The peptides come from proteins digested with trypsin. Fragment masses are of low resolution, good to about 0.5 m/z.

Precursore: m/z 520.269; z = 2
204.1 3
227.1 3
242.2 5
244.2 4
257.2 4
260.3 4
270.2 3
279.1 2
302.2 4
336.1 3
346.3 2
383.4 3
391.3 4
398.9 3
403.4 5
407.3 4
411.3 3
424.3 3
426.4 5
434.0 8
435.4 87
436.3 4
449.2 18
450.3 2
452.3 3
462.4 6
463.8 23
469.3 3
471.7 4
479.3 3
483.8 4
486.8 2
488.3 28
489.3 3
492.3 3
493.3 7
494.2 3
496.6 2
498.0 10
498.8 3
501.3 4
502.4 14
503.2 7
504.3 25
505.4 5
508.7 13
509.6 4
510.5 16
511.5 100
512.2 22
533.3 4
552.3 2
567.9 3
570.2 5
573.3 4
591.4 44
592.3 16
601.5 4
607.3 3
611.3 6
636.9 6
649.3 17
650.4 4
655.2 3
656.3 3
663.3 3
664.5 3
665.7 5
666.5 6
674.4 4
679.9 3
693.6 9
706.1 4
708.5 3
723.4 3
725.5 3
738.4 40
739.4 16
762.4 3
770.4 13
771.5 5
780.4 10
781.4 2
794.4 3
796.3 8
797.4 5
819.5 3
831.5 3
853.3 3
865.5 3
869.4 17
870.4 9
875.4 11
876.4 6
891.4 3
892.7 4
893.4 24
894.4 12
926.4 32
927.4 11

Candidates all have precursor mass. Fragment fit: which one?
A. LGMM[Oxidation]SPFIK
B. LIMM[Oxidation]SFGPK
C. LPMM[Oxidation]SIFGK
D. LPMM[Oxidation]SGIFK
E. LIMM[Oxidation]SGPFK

Option A: LGMM[Oxidation]SPFIK. Matched b and y fragment ions: 13 for A, 10 for B, 5 for C, 5 for D and 9 for E.

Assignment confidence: high
What each peak is: 242.2 = y2-H2O | 302.2 = b3 | 407.3 = y3 | 435.4 = y7 2+ | 449.2 = b4 | 450.3 = b4 iso1 | 463.8 = y8 2+ | 504.3 = y4 | 505.4 = y4 iso1 | 511.5 = p-H2O 2+ | 573.3 = y5-H2O | 591.4 = y5 | 592.3 = y5 iso1 | 738.4 = y6 | 739.4 = y6 iso1 | 762.4 = b7-H2O | 780.4 = b7 | 781.4 = b7 iso1 | 869.4 = y7 | 870.4 = y7 iso1 | 875.4 = b8-H2O | 876.4 = b8-H2O iso1 | 893.4 = b8 | 894.4 = b8 iso1 | 926.4 = y8 | 927.4 = y8 iso1